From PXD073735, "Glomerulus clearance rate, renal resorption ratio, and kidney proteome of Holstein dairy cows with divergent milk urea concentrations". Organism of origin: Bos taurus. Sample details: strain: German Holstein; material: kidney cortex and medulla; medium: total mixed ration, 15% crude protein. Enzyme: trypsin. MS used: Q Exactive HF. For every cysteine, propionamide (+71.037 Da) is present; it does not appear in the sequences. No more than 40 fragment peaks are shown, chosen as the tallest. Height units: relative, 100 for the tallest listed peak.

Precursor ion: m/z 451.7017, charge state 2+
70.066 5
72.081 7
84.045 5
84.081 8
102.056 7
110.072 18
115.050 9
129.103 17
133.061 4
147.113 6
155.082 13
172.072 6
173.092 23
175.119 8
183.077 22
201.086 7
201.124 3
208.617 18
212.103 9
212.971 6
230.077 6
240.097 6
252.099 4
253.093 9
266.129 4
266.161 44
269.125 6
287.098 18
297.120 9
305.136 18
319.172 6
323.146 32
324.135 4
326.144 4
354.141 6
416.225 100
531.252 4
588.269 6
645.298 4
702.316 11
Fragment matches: 175.119 is y1 | 319.172 is y3 | 416.225 is y4 | 531.252 is y5 | 266.129 is y5²⁺ | 588.269 is y6 | 645.298 is y7 | 702.316 is y8 | 201.086 is b2 | 183.077 is b2-H2O | 240.097 is b3-H2O | 297.120 is b4-H2O | 354.141 is b5-H2O | 102.056 is a1 | 173.092 is a2 | 115.050 is internal-GG | 155.082 is internal-PG | 172.072 is internal-GGG | 230.077 is internal-GGD | 287.098 is internal-GGGD | 70.066 is immonium P | 84.045 is immonium E-H2O
Peptide: EAGGGDPGSR (0.99)
Modifications: none
Precursor mass error: -0.1 ppm
Bond coverage: 7 of 9
Order taken from the database: E1-A2, G8-S9